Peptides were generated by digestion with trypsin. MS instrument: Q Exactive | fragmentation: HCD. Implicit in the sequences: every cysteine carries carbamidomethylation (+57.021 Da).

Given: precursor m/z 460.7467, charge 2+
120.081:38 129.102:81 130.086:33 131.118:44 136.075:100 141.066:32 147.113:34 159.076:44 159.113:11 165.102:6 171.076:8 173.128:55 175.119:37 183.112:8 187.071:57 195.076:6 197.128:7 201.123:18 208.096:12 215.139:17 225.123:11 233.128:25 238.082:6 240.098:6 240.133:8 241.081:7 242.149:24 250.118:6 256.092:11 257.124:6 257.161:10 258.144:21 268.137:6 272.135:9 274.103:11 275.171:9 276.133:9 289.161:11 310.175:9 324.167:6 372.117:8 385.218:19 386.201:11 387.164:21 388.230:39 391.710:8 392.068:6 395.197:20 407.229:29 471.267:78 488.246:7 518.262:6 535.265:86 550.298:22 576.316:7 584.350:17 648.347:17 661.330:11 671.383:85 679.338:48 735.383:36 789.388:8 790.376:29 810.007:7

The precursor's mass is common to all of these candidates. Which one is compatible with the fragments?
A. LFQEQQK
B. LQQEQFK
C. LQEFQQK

Option C.

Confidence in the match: high, 98%
Matched peaks: y1 = 147.113, y2 = 275.171, y4 = 550.298, y5 = 679.338, b2 = 242.149, b4 = 518.262, y1-H2O = 129.102, y1-NH3 = 130.086, y2-H2O = 257.161, y2-NH3 = 258.144, y3-H2O = 385.218, y3-NH3 = 386.201, y5-H2O = 661.330, y6-H2O = 789.388, y6-NH3 = 790.376, y6-H2O²⁺ = 395.197, b2-NH3 = 225.123, F immonium = 120.081
Another precursor seems to contribute: GESIM(ox)VNR (2+, m/z 461.23): y1 = 175.119, b2 = 187.071, b3 = 274.103, y2 = 289.161, y3 = 388.230, y4 = 535.265, y5 = 648.347, y6 = 735.383